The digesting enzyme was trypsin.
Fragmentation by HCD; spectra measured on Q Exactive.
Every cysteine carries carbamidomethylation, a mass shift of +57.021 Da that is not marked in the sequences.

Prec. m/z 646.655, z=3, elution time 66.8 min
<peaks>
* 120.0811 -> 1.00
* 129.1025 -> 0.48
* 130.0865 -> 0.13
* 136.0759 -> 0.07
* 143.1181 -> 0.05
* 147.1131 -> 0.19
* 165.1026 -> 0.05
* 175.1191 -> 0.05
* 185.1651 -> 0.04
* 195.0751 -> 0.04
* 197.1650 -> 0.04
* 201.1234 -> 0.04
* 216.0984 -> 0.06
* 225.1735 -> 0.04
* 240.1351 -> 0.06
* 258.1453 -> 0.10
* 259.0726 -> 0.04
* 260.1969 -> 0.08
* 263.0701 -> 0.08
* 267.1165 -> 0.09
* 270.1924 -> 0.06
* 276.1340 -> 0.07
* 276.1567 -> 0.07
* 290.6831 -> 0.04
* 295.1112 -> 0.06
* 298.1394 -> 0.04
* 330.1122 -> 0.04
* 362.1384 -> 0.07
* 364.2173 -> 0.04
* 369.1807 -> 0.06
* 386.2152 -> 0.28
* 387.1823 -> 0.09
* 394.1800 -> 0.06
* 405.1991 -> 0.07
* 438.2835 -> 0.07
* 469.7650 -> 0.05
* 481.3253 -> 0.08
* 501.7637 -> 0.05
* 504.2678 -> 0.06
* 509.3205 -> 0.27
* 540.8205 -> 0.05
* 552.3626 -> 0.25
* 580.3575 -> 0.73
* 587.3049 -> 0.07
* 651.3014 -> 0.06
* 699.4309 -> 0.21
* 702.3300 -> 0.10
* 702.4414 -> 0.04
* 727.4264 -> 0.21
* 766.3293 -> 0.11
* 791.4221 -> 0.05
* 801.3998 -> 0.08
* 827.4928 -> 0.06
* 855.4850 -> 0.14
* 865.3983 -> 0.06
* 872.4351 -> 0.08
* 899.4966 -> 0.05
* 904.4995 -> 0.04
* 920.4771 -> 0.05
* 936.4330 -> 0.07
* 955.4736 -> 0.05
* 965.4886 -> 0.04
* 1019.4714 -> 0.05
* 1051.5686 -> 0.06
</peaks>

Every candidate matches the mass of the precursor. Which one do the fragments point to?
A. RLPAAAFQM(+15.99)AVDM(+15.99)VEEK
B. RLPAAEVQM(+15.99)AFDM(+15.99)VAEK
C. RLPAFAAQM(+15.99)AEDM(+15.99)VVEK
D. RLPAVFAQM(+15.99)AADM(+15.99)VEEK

Candidate A, RLPAAAFQM(+15.99)AVDM(+15.99)VEEK. The b and y ion matches total 17 for A, 5 for B, 10 for C and 8 for D.

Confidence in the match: confident
Fragment annotation: imm. F 120.0811; y1-18 129.1025; y1-17 130.0865; y1 147.1131; b3-18^2 175.1191; internal PAA 240.1351; y2-18 258.1453; internal DM(+15.99) 263.0701; b2 270.1924; internal FQ 276.1340; y2 276.1567; b6^2 290.6831; internal VDM(+15.99) 362.1384; b7^2 364.2173; y3 405.1991; b4 438.2835; a5 481.3253; b9^2 501.7637; y4 504.2678; b5 509.3205; a6 552.3626; b6 580.3575; y5-64 587.3049; y5 651.3014; a7 699.4309; y6-64 702.3300; b7 727.4264; y6 766.3293; y7-64 801.3998; a8 827.4928; b8 855.4850; y7 865.3983; y8-64 872.4351; y8 936.4330; y9-64 1019.4714